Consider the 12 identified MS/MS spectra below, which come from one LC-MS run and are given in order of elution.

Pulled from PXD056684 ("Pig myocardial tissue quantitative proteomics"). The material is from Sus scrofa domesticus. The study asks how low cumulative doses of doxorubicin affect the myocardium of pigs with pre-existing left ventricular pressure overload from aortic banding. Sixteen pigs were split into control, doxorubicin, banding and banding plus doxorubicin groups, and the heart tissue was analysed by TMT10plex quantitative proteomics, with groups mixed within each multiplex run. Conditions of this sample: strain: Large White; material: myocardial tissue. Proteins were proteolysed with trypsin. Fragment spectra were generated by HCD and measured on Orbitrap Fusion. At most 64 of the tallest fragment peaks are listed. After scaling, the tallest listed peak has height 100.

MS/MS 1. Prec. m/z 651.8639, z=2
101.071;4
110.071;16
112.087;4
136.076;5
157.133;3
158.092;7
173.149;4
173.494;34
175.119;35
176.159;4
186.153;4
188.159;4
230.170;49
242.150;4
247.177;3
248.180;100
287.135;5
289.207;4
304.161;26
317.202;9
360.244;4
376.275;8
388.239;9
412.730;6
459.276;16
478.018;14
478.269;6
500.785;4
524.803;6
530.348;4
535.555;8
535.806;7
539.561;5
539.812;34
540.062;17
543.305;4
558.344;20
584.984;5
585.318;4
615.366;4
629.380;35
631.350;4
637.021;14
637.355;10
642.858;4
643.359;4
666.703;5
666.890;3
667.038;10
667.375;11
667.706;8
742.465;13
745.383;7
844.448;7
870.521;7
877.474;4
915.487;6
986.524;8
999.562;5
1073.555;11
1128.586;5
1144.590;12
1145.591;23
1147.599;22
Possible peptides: {"(tmt)-SAAVALQEER": "secure, 99%"}
Matched peaks:
y1	175.119
y2	304.161
y6	745.383
y7	844.448
y8	915.487
y9	986.524
b1	317.202
b2	388.239
b3	459.276
b4	558.344
b5	629.380
b6	742.465
b7	870.521
b8	999.562
y1-NH3	158.092
y2-NH3	287.135
a1	289.207
a2	360.244
a4	530.348
parent-H2O(2+)	642.858
int. AAV	242.150
Imm-Q	101.071
Imm-R-NH3	112.087
whole tag	230.170
parent-H2O(2+) isotope	643.359

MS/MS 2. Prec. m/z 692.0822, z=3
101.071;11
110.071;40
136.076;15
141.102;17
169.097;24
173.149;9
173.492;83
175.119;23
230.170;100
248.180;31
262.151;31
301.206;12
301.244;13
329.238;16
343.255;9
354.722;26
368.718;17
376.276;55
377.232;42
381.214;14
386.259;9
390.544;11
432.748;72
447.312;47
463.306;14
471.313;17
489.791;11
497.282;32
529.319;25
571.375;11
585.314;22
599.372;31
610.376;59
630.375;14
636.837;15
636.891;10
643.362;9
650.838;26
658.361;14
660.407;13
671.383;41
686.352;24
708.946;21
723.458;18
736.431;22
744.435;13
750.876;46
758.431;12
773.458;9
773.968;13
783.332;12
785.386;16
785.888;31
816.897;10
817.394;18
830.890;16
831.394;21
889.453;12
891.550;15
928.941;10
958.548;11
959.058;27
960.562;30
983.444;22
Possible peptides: {"(tmt)-ALDEPVK(tmt)TEGISK(tmt)": "probable, 90%"}
Matched peaks:
y1	376.276
y2	463.306
y8(2+)	660.407
y9(2+)	708.946
y10(2+)	773.458
b1	301.206
b3	529.319
b4	658.361
y5-H2O	744.435
whole tag	230.170
Probably mixed in: (tmt)-LQQHQLITVTMSSDSR, charge 3, m/z 691.70; its peaks: y1 175.119, y2 262.151, b2 471.313, b3 599.372, b4 736.431, y7 783.332, y9 983.444

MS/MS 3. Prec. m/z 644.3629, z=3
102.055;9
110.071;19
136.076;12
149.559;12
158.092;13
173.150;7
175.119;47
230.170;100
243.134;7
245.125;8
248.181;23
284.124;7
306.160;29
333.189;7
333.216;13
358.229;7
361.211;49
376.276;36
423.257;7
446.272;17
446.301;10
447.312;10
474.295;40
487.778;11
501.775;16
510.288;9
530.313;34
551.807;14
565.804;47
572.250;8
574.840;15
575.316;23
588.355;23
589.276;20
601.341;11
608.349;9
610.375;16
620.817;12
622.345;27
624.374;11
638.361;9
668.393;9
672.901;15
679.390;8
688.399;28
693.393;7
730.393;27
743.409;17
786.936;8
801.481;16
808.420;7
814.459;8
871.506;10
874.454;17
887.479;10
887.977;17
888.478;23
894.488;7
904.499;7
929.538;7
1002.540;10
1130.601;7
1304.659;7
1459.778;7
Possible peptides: {"(tmt)-ARVESTEQLIEIASR": "secure, 99%"}
Matched peaks:
y1	175.119
y3	333.189
y4	446.272
y5	575.316
y6	688.399
y7	801.481
y8	929.538
b7	1002.540
b7(2+)	501.775
b8	1130.601
b8(2+)	565.804
b9(2+)	622.345
b11(2+)	743.409
y1-NH3	158.092
y2-NH3	245.125
b4-NH3	668.393
parent-H2O(3+)	638.361
Imm-E	102.055
whole tag	230.170

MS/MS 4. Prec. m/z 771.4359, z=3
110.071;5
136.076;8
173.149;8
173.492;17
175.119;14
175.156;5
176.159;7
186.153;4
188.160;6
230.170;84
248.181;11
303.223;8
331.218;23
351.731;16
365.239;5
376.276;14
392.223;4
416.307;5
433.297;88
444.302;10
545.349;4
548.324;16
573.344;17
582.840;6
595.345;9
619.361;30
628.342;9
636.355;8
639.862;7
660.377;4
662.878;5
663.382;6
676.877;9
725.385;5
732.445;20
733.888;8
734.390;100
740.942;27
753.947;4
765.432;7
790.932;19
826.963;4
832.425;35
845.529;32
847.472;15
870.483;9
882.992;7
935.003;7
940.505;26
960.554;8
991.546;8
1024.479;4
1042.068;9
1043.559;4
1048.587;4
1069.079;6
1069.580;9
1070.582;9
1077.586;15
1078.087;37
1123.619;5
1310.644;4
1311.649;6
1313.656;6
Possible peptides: {"(tmt)-TLESGDK(tmt)YDIIADGK(tmt)": "secure, 99%"}
Matched peaks:
y1	376.276
y2	433.297
y3	548.324
y4	619.361
y5	732.445
y6	845.529
y7	960.554
y8	1123.619
y9(2+)	740.942
y11(2+)	826.963
y12(2+)	870.483
y13(2+)	935.003
y14(2+)	991.546
b1	331.218
b2	444.302
b3	573.344
b4	660.377
b6	832.425
b7(2+)	595.345
b8(2+)	676.877
b9(2+)	734.390
b10(2+)	790.932
b11(2+)	847.472
b12(2+)	882.992
b13(2+)	940.505
b9-H2O(2+)	725.385
a1	303.223
a2	416.307
a3	545.349
parent-H2O(3+)	765.432
int. DK(tmt)Y	636.355
Imm-Y	136.076
whole tag	230.170

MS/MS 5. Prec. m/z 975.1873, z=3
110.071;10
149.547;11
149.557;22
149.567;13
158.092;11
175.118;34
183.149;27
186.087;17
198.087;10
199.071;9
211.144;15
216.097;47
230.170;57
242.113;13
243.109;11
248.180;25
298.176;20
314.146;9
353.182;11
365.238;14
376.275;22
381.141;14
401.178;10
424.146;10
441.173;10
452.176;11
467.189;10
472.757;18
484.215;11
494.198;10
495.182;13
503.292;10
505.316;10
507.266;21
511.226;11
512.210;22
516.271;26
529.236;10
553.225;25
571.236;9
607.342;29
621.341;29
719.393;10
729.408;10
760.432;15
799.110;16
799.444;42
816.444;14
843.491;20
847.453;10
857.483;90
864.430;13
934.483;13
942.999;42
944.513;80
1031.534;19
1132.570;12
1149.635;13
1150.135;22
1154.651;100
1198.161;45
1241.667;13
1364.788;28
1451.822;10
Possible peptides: {"(tmt)-NTNAGAPPGTAYQSPLPLSPGSLSAVAR": "probable, 90%"}
Matched peaks:
y1	175.118
y5	503.292
y8	760.432
y9	857.483
y10	944.513
y10(2+)	472.757
y12	1154.651
y14	1364.788
y15	1451.822
y1-NH3	158.092
int. SPG	242.113
int. NAG	243.109
int. SPL	298.176
int. NAGA	314.146
int. PPGT	353.182
whole tag	230.170

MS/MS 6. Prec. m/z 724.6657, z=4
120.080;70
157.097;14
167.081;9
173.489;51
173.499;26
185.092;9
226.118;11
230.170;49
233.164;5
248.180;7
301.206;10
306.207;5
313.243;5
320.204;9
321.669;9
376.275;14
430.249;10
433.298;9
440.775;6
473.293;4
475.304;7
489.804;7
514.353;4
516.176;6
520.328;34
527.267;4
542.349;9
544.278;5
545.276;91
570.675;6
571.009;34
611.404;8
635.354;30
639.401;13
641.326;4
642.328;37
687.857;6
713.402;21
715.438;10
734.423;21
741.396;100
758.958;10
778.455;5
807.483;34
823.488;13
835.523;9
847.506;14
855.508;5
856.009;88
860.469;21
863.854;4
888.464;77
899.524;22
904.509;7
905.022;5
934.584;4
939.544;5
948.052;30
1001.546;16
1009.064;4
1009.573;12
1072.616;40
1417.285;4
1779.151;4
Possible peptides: {"(tmt)-AEDPVFLPSPPSK(tmt)PQIVDSGK(tmt)": "secure, 99%"}
Matched peaks:
y1	376.275
y2	433.298
y3	520.328
y4	635.354
y5	734.423
y6	847.506
y8	1072.616
y9(2+)	715.438
y10(2+)	758.958
y11(2+)	807.483
y12(2+)	856.009
y12(3+)	571.009
y13(2+)	899.524
y14(2+)	948.052
b1	301.206
b2	430.249
b3	545.276
b4	642.328
b5	741.396
b6	888.464
b7	1001.546
y14-NH3(2+)	939.544
b3-H2O	527.267
a5	713.402
a6	860.469
int. PS-CO	157.097
int. PS-H2O	167.081
int. PS	185.092
int. PQ	226.118
int. PSK(tmt)	542.349
int. PPSK(tmt)	639.401
int. PSPPSK(tmt)	823.488
Imm-F	120.080
whole tag	230.170

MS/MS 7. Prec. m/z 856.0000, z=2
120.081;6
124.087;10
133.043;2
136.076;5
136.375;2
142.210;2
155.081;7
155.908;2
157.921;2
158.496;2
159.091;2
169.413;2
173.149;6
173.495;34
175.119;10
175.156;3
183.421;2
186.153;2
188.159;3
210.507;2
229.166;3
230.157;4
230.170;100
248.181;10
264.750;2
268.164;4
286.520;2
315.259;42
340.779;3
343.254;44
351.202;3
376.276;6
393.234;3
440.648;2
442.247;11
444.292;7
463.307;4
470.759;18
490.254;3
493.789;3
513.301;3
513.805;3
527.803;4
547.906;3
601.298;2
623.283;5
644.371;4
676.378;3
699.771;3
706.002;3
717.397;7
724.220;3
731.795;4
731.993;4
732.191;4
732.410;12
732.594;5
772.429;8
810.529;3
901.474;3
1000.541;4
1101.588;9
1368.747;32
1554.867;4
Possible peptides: {"(tmt)-IPGLTVEQAEAVVR": "secure, 99%"}
Matched peaks:
y1	175.119
y4	444.292
y6	644.371
y7	772.429
y8	901.474
y9	1000.541
y10	1101.588
y13	1368.747
b1	343.254
b6	810.529
a1	315.259
int. PGL	268.164
whole tag	230.170

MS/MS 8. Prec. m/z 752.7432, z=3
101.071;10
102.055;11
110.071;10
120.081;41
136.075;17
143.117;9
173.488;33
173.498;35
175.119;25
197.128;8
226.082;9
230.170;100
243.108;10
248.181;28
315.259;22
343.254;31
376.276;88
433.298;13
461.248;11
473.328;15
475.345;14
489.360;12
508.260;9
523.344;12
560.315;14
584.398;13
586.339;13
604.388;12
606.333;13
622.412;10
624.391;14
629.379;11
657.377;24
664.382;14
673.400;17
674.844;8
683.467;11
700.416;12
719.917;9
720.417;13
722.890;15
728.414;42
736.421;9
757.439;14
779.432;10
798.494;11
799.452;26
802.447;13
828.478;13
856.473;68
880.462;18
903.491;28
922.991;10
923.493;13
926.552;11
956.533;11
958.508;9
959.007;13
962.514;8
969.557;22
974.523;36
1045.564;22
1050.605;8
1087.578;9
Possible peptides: {"(tmt)-LNEAAAGLNQAATELVQASR": "secure, 99%"}
Matched peaks:
y1	175.119
y4	461.248
y5	560.315
y6	673.400
y7	802.447
y8	903.491
y9	974.523
y10	1045.564
b1	343.254
b3	586.339
b4	657.377
b5	728.414
b6	799.452
b7	856.473
b8	969.557
a1	315.259
a4	629.379
a5	700.416
a7	828.478
Imm-Q	101.071
Imm-E	102.055
whole tag	230.170

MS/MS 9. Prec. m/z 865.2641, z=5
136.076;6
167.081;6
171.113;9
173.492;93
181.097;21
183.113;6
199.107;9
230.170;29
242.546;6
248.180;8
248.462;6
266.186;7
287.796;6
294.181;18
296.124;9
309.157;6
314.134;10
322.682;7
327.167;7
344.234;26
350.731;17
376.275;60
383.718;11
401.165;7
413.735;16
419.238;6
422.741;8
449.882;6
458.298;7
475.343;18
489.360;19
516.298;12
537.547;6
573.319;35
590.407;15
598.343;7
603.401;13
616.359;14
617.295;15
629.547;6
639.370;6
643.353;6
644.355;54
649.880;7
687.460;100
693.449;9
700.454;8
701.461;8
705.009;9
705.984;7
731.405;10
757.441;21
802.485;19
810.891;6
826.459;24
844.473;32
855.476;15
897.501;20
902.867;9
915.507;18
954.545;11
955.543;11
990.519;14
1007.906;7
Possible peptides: {"(tmt)-NTAGAISAPSESTETIIC(cam)K(tmt)DEYEAPTIVLDPTIK(tmt)": "probable, 90%"}
Matched peaks:
y1	376.275
y2	489.360
y3	590.407
y4	687.460
y4(2+)	344.234
y5	802.485
b3	516.298
b4	573.319
b5	644.355
b6	757.441
b7	844.473
b8	915.507
b7-H2O	826.459
b8-H2O	897.501
a5	616.359
int. PT-CO	171.113
int. PT-H2O	181.097
int. PT	199.107
int. PSE-H2O	296.124
int. PSE	314.134
int. PSES	401.165
int. PTIVLD	639.370
Imm-Y	136.076
whole tag	230.170

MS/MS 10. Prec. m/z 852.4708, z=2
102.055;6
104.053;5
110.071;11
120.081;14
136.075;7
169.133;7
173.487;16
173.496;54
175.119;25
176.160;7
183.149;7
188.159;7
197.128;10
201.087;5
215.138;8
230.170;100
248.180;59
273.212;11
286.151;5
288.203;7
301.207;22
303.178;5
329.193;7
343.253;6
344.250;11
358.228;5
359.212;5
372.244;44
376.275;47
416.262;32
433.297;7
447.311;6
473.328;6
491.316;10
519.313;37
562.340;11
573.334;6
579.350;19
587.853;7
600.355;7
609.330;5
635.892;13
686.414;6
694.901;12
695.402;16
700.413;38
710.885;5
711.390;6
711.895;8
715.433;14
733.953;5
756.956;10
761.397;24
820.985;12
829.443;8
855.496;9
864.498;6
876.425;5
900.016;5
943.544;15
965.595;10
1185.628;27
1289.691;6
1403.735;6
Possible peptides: {"(tmt)-AAFPVLDMVDLQR": "secure, 99%"}
Matched peaks:
y1	175.119
y2	303.178
y3	416.262
y6	761.397
y7	876.425
y10	1185.628
y12	1403.735
b1	301.207
b2	372.244
b3	519.313
b5	715.433
b7	943.544
y2-NH3	286.151
a1	273.212
a2	344.250
a3	491.316
Imm-M	104.053
Imm-F	120.081
whole tag	230.170

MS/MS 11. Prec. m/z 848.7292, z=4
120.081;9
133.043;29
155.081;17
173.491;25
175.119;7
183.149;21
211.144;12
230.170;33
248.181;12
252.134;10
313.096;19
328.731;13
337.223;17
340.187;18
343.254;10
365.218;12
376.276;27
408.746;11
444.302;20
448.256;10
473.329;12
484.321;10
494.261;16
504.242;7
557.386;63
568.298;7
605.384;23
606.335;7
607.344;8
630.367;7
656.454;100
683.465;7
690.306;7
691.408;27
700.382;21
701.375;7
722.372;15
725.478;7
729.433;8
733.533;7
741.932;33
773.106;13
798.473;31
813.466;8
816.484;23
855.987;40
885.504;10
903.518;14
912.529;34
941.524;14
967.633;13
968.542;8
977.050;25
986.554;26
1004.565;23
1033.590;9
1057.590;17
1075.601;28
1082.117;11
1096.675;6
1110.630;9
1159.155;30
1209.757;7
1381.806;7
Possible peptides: {"(tmt)-LTLVC(cam)STAPGPLELDLTGDLESFK(tmt)K(tmt)": "secure, 99%"}
Matched peaks:
y1	376.276
y2	733.533
y4	967.633
y4(2+)	484.321
y5	1096.675
y6	1209.757
y6(2+)	605.384
y8	1381.806
y8(2+)	691.408
y9(2+)	741.932
y10(2+)	798.473
y11(2+)	855.987
y12(2+)	912.529
y13(2+)	977.050
y14(2+)	1033.590
y15(2+)	1082.117
y16(2+)	1110.630
y17(2+)	1159.155
y17(3+)	773.106
b1	343.254
b2	444.302
b3	557.386
b4	656.454
b5	816.484
b6	903.518
b7	1004.565
b8	1075.601
y13-NH3(2+)	968.542
b6-H2O	885.504
b7-H2O	986.554
b8-H2O	1057.590
int. PG	155.081
int. PL-CO	183.149
int. PL	211.144
int. PGP	252.134
int. PLE	340.187
int. PGPL	365.218
int. PGPLE	494.261
int. PLELD	568.298
int. PGPLEL	607.344
Imm-F	120.081
Imm-C(cam)	133.043
whole tag	230.170

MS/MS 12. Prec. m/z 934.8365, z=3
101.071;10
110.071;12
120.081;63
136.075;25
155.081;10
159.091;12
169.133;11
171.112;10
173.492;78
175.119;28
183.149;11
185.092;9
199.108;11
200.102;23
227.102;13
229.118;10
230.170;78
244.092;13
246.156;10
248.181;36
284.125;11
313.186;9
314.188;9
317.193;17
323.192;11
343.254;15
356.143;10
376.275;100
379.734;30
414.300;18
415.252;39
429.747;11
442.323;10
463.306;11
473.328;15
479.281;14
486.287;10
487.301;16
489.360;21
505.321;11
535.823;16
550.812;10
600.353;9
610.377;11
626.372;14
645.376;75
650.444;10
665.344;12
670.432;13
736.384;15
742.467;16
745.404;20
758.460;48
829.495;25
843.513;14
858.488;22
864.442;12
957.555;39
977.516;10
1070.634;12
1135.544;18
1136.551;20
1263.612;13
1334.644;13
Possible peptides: {"(tmt)-AVSSAIAQLLGEVAQGNENYAGIAAR": "probable, 90%"}
Matched peaks:
y1	175.119
y2	246.156
y3	317.193
y11	1135.544
y12	1263.612
y13	1334.644
b5	645.376
b6	758.460
b7	829.495
b8	957.555
b9	1070.634
int. IAQ	313.186
Imm-Q	101.071
Imm-Y	136.075
whole tag	230.170
y11 isotope	1136.551